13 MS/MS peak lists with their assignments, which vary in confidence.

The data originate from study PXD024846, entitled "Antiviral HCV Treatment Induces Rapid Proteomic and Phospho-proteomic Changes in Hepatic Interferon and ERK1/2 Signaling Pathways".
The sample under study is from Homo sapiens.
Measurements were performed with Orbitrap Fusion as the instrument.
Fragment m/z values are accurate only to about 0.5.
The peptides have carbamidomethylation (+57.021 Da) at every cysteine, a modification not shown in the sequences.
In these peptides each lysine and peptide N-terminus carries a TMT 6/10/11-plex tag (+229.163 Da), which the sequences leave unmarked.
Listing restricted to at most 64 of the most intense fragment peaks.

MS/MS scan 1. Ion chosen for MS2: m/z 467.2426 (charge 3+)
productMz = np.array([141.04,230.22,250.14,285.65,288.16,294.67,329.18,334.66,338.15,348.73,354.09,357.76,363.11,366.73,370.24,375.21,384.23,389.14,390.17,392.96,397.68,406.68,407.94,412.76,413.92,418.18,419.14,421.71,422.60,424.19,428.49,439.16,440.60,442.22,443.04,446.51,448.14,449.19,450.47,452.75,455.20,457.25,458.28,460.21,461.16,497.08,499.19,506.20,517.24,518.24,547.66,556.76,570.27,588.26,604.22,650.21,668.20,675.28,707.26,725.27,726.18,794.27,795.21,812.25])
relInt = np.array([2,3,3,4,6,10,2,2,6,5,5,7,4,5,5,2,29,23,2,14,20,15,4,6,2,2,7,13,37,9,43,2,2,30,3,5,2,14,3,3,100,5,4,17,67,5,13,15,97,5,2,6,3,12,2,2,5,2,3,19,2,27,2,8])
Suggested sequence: LS[+79.9663]GTGSAGATIR
Match confidence: firm
Mods: phosphorylation on S2
Protein match: Phosphoglucomutase-1 (PGM1, P36871)
Measured neutral mass: 1398.706 Da
Identified fragments: y2 288.16 | y6++ 294.67 | y7++ 338.15 | y8++ 366.73 | y3 389.14 | y3 13C 390.17 | b6-H2O++ 397.68 | b6++ 406.68 | b8-H3PO4++ 421.71 | b7++ 442.22 | b9-H3PO4++ 457.25 | y4 460.21 | parent-H2O+++ 461.16 | y5-H2O 499.19 | b9++ 506.20 | y5 517.24 | y5 13C 518.24 | b10++ 556.76 | y6 588.26 | b4-H2O 650.21 | b4 668.20 | y7 675.28 | b5-H2O 707.26 | b5 725.27 | b5 13C 726.18 | b6-H2O 794.27 | b6-H2O 13C 795.21 | b6 812.25

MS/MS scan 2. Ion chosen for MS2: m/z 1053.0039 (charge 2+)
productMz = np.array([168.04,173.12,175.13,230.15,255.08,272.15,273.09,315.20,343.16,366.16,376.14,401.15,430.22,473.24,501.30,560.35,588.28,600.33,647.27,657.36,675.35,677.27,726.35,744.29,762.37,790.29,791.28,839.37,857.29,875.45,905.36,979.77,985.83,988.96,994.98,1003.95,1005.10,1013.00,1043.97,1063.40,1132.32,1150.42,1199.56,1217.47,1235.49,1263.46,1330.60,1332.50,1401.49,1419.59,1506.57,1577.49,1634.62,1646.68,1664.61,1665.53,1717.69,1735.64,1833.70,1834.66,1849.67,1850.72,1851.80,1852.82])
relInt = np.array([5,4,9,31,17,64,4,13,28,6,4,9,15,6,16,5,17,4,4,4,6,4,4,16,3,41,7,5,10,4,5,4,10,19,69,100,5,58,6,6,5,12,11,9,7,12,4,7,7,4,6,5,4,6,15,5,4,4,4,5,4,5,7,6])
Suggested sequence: LSASSSIS[+79.9663]SADLFEEPR
Match confidence: tentative
Alternative assignments: LSASSS[+79.9663]ISSADLFEEPR (tentative)
Protein match: ADP-ribosylation factor GTPase-activating protein 3 (ARFGAP3, Q9NP61)
Measured neutral mass: 2103.993 Da
Identified fragments under the best match: y1 175.13 | y2-NH3 255.08 | y2 272.15 | a1 315.20 | b1 343.16 | y3 401.15 | b2 430.22 | a3 473.24 | b3 501.30 | a4 560.35 | b4 588.28 | a5 647.27 | b5-H2O 657.36 | b5 675.35 | y5 677.27 | b6-H2O 744.29 | b6 762.37 | y6 790.29 | y6 13C 791.28 | b7 875.45 | y7 905.36 | parent-H3PO4++ 1003.95 | parent-H2O++ 1043.97 | y9 1063.40 | b11-H3PO4 1217.47 | b12-H3PO4 1330.60 | y12-H3PO4 1332.50 | y13-H3PO4 1419.59 | y14-H3PO4 1506.57 | y16-H3PO4 1664.61 | y16-H3PO4 13C 1665.53 | b15 1833.70 | b15 13C 1834.66

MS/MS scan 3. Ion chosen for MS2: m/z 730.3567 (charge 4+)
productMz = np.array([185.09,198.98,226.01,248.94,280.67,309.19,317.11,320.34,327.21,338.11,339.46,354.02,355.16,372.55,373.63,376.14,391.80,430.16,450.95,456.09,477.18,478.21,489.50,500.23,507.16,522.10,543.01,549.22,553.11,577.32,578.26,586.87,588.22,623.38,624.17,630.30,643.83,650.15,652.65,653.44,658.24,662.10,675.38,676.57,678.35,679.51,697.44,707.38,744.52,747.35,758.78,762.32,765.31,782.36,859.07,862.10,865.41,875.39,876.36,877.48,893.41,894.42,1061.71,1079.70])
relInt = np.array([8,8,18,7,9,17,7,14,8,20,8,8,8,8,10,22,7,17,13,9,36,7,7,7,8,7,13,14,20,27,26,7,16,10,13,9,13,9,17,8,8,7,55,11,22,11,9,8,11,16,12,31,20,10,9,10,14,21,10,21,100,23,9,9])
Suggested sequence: SLFTSQPS[+79.9663]GEAEAPQTTDSPTTK
Match confidence: good
Mods: phosphorylation on S8
Protein match: Inactive tyrosine-protein kinase PEAK1 (PEAK1, Q9H792)
Measured neutral mass: 2917.398 Da
Identified fragments: b1 317.11 | y4++ 338.11 | y1 376.14 | b2 430.16 | y2 477.18 | y2 13C 478.21 | a3 549.22 | b3 577.32 | y3 578.26 | y4 675.38 | y4 13C 676.57 | b4 678.35 | b4 13C 679.51 | b5-H2O 747.35 | b13-H3PO4++ 758.78 | y5 762.32 | b5 765.31 | a6 865.41 | b6-H2O 875.39 | y6 877.48 | b6 893.41 | b6 13C 894.42

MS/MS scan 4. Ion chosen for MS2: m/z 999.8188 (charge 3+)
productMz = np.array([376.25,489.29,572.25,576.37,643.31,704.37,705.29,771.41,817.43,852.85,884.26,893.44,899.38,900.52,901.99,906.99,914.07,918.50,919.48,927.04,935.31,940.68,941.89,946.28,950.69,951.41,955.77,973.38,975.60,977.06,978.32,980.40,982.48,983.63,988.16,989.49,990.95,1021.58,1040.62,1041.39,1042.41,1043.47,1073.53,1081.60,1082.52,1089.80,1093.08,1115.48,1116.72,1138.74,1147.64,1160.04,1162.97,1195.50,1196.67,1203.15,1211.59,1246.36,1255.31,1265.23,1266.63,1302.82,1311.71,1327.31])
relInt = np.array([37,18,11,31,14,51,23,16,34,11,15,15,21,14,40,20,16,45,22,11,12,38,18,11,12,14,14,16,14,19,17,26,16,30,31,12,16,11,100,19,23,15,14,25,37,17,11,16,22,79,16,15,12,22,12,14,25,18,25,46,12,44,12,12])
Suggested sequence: DNLAQQS[+79.9663]FNM[+15.9949]EQANYTIQSLK
Match confidence: firm
Mods: phosphorylation on S7 and oxidation on M10
Protein match: Charged multivesicular body protein 5 (CHMP5, Q9NZZ3)
Measured neutral mass: 2996.435 Da
Identified fragments: y1 376.25 | y2 489.29 | b3 572.25 | y3 576.37 | b4 643.31 | y4 704.37 | y4 13C 705.29 | b5 771.41 | y5 817.43 | b13-H3PO4++ 852.85 | b6 899.38 | b13++ 901.99 | y6 918.50 | y6 13C 919.48 | b15++ 1040.62 | y7 1081.60 | b8-H3PO4 1115.48 | b17++ 1147.64 | b8-H2O or y8 1195.50 | b18++ 1211.59 | b19++ 1255.31 | y9 1266.63 | b20++ 1311.71 | y20++ 1327.31

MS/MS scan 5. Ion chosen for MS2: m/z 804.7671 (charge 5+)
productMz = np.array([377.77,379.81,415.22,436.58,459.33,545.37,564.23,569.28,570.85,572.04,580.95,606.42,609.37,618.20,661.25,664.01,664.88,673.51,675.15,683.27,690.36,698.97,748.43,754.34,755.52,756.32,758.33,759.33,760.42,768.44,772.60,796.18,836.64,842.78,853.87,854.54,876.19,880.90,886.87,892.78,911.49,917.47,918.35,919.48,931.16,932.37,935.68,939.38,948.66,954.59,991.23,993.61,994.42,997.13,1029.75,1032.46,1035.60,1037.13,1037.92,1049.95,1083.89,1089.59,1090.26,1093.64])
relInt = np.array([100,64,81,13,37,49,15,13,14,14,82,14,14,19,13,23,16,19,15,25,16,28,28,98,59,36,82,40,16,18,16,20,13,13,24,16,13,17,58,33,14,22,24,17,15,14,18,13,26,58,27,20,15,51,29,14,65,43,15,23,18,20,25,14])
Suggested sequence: GQPGNAYDGAGQPSAAYLSM[+15.9949]SQGAVANANST[+79.9663]PPPYER
Match confidence: fair
Alternative assignments: GQPGNAYDGAGQPSAAYLSM[+15.9949]SQGAVANANS[+79.9663]TPPPYER (speculative)
Protein match: RNA-binding protein 14 (RBM14, Q96PK6)
Measured neutral mass: 4018.799 Da
Identified fragments under the best match: y6++ 379.81 | b2 415.22 | y4 564.23 | b4 569.28 | y9++ 570.85 | y10++ 606.42 | y5 661.25 | b5 683.27 | y13++ 748.43 | b6 754.34 | b6 13C 755.52 | y6 758.33 | y6 13C 759.33 | b7 917.47 | y7 939.38 | y18++ 993.61 | b8 1032.46 | y19++ 1037.13 | b9 1089.59 | y20++ 1093.64

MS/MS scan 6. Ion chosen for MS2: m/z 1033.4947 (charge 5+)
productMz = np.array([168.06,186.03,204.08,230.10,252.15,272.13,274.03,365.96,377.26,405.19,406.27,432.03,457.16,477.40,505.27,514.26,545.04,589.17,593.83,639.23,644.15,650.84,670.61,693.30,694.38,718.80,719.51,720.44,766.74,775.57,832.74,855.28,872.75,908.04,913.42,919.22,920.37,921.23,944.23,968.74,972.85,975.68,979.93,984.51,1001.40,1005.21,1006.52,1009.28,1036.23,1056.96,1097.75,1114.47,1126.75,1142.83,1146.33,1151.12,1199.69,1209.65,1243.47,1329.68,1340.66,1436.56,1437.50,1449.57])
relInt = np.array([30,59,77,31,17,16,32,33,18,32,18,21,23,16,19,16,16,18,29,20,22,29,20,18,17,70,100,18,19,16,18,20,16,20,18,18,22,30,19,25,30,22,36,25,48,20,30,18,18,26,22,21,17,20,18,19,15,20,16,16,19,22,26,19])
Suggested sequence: not identified
Measured neutral mass: 5162.437 Da

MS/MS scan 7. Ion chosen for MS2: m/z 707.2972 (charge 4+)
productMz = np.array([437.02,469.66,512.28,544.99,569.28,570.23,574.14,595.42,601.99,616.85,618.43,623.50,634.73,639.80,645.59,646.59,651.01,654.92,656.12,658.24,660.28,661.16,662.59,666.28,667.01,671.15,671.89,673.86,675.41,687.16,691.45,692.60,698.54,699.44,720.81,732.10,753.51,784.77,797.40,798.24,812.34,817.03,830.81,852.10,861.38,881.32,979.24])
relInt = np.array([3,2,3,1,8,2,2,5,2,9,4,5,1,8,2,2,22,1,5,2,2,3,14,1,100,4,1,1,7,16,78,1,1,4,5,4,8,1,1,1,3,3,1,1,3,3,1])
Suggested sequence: none found
Measured neutral mass: 2825.160 Da

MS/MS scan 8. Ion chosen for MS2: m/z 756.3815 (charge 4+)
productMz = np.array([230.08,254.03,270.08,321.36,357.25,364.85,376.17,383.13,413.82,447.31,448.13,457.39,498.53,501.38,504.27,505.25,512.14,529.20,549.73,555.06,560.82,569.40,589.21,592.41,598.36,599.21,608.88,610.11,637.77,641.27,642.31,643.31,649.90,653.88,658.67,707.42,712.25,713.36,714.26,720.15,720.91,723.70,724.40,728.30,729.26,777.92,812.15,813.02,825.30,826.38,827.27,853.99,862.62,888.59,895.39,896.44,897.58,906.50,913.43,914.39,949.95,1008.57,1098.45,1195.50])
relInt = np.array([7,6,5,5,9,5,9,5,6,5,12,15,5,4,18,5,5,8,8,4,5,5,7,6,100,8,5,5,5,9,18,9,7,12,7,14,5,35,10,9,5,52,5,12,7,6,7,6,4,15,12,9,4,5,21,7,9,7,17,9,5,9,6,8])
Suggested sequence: VAELALSLSSTS[+79.9663]DDEPPSSVSHGAK
Match confidence: tentative
Alternative assignments: VAELALSLSS[+79.9663]TSDDEPPSSVSHGAK (speculative); VAELALSLS[+79.9663]STSDDEPPSSVSHGAK (speculative); VAELALSLSST[+79.9663]SDDEPPSSVSHGAK (speculative)
Protein match: Cap-specific mRNA (nucleoside-2'-O-)-methyltransferase 1 (CMTR1, Q8N1G2)
Measured neutral mass: 3021.497 Da
Identified fragments under the best match: b5++ 357.25 | y1 376.17 | y2 447.31 | y3 504.27 | y3 13C 505.25 | b3 529.20 | y9++ 549.73 | y10++ 598.36 | y4 641.27 | b4 642.31 | b4 13C 643.31 | b5 713.36 | b5 13C 714.26 | y12++ 720.15 | y5 728.30 | y5 13C 729.26 | y13++ 777.92 | b6 826.38 | b7-H2O 895.39 | y16-H3PO4++ 906.50 | b7 913.43 | y17-H3PO4++ 949.95 | b8-H2O 1008.57 | y10 1195.50

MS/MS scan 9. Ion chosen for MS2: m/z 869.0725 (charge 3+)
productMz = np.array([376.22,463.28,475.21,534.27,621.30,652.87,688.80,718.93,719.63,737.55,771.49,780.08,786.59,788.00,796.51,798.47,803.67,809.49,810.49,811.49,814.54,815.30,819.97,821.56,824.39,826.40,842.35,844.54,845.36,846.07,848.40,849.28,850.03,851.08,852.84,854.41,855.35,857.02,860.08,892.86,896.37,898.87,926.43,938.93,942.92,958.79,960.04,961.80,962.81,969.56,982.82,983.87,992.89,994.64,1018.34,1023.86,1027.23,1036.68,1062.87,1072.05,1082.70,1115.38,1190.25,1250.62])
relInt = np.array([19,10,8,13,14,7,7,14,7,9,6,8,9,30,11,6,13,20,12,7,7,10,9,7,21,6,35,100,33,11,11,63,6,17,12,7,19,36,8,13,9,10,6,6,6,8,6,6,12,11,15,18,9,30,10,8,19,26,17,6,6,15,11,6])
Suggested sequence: unidentified
Measured neutral mass: 2604.196 Da

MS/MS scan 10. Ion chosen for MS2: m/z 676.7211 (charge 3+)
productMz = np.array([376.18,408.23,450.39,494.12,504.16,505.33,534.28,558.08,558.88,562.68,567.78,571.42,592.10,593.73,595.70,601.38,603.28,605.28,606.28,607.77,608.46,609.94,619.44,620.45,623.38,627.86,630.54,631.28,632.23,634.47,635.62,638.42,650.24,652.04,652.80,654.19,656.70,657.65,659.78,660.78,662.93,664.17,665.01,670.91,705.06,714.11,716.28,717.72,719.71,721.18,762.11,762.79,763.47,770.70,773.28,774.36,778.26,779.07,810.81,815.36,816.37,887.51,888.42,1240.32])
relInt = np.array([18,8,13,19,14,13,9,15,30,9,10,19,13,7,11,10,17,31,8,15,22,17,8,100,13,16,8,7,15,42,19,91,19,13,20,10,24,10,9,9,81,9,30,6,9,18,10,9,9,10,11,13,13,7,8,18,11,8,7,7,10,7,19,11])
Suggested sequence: GKWS[+79.9663]SEVLVQK
Match confidence: fair
Alternative assignments: GKWSS[+79.9663]EVLVQK (speculative)
Protein match: PDCD10 and GCKIII kinases-associated protein 1 (PGCKA1, Q8IY42)
Measured neutral mass: 2027.141 Da
Identified fragments under the best match: y1 376.18 | y5++ 408.23 | b4-H3PO4++ 450.39 | y2 504.16 | y3 603.28 | b7-H3PO4++ or b6++ 607.77 | b7++ 656.70 | parent-H2O+++ 670.91 | b9-H3PO4++ 714.11 | y4 716.28 | b9++ 762.79 | y5 815.36

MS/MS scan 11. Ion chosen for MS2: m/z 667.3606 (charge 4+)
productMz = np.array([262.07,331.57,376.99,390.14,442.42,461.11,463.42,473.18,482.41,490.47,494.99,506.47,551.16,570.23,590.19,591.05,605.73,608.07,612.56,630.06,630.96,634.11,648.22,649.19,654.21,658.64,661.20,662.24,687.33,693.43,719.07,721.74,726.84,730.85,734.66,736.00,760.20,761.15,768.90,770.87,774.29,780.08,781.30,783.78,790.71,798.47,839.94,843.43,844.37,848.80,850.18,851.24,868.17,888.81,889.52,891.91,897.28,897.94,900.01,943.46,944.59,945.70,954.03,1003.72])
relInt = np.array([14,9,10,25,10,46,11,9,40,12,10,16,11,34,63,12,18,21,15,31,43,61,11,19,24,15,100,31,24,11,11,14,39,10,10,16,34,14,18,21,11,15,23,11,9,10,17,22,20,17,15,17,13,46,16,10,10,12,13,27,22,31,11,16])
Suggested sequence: SAS[+79.9663]LLSLQTELLLDLVAEAQSR
Match confidence: fair
Alternative assignments: S[+79.9663]ASLLSLQTELLLDLVAEAQSR (speculative); SASLLS[+79.9663]LQTELLLDLVAEAQSR (speculative)
Protein match: G-protein-signaling modulator 3 (GPSM3, Q9Y4H4)
Measured neutral mass: 2665.413 Da
Identified fragments under the best match: y2 262.07 | y3 390.14 | y4 461.11 | y10++ 551.16 | b4-H3PO4 570.23 | y5 590.19 | y5 13C 591.05 | y6 661.20 | y6 13C 662.24 | b11++ 726.84 | y7 760.20 | y7 13C 761.15 | b5 781.30 | b12++ 783.78 | b13++ 839.94 | y15++ 843.43 | b14++ 897.28 | y16++ 900.01 | y17++ 943.46 | b15++ 954.03 | b16++ 1003.72

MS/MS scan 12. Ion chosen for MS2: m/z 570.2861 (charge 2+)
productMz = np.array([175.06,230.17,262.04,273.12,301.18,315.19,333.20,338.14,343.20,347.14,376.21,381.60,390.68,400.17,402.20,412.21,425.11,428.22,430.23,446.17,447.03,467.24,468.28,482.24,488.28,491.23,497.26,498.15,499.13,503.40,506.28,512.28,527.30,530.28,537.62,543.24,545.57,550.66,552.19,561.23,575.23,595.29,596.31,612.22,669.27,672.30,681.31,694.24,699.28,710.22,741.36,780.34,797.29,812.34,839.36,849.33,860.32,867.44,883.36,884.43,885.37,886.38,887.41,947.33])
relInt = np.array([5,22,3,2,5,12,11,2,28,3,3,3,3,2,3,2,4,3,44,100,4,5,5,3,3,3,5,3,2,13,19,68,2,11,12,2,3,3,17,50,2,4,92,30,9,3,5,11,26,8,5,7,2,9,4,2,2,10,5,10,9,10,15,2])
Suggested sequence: LSPS[+79.9663]PSSR
Match confidence: firm
Mods: phosphorylation on S4
Measured neutral mass: 1138.558 Da
Identified fragments: y1 175.06 | y2 262.04 | a1 315.19 | b1 343.20 | a2 402.20 | b2-H2O 412.21 | y4-H2O 428.22 | b2 430.23 | y4 446.17 | y4 13C 447.03 | b3 527.30 | parent-H2O++ 561.23 | b4-H3PO4 596.31 | y6-H3PO4 612.22 | b4 694.24 | y7-H3PO4 699.28 | y6 710.22 | b6-H3PO4 780.34 | y7 797.29 | b6-H2O 860.32 | b7-H3PO4 867.44 | b7-H2O 947.33

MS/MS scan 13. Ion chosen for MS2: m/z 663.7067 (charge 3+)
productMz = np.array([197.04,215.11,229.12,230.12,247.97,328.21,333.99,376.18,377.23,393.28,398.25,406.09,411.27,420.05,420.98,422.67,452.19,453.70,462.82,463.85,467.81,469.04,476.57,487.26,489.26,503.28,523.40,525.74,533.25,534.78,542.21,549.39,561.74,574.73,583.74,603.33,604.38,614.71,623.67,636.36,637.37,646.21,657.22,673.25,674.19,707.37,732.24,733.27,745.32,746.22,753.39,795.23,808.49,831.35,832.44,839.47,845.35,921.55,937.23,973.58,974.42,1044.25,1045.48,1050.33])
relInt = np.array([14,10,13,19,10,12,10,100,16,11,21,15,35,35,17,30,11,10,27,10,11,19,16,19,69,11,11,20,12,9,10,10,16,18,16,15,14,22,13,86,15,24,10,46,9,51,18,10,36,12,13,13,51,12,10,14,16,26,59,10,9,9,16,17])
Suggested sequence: SVSTS[+79.9663]PSILTAFLK
Match confidence: fair
Alternative assignments: SVSTSPS[+79.9663]ILTAFLK (speculative)
Protein match: G protein-regulated inducer of neurite outgrowth 3 (GPRIN3, Q6ZVF9)
Measured neutral mass: 1988.098 Da
Identified fragments under the best match: y1 376.18 | y1 13C 377.23 | y2 489.26 | b3 503.28 | b8++ 534.78 | b9-H3PO4++ 542.21 | y3 636.36 | y3 13C 637.37 | b5-H3PO4 673.25 | b5-H3PO4 13C 674.19 | y4 707.37 | y5 808.49 | y6 921.55